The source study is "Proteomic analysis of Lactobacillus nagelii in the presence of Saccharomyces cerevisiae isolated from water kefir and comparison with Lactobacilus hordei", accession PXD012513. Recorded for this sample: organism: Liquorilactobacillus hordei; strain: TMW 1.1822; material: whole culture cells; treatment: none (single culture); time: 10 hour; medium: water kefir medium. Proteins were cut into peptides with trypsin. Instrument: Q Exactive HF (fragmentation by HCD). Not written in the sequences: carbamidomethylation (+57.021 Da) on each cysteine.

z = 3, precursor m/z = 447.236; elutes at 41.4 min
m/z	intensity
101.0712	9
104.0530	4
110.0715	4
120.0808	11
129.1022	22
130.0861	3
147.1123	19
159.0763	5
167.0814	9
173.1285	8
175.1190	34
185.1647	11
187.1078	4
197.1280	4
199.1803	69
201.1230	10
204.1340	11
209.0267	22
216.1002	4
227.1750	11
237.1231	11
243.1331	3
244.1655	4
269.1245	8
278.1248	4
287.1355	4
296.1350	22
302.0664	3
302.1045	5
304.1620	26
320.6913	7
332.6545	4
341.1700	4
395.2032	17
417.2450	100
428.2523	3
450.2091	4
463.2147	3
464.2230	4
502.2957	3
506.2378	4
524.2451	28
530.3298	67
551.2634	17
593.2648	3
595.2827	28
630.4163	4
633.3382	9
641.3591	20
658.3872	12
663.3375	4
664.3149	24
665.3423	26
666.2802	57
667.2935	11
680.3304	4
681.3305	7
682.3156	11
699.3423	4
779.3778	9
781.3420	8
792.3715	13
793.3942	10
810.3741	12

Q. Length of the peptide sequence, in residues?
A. Its length is 12 residues.

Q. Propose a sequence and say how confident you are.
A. ASHVEASQIIER (near certain)

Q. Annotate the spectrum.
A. imm(Q) (101.07), imm(H) (110.07), b2 (159.08), y1 (175.12), internal II-CO (199.18), internal II (227.18), internal IE (243.13), b3-H2O (278.12), y2-NH3 (287.14), b3 (296.14), y2 (304.16), y5-H2O(2+) (320.69), b7-H2O(2+) (332.65), b4 (395.20), y3 (417.25), b5-H2O (506.24), b5 (524.25), y4 (530.33), b6 (595.28), y5-NH3 (641.36), y5 (658.39), b7 (682.32), b8 (810.37)

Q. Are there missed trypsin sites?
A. Count: 0.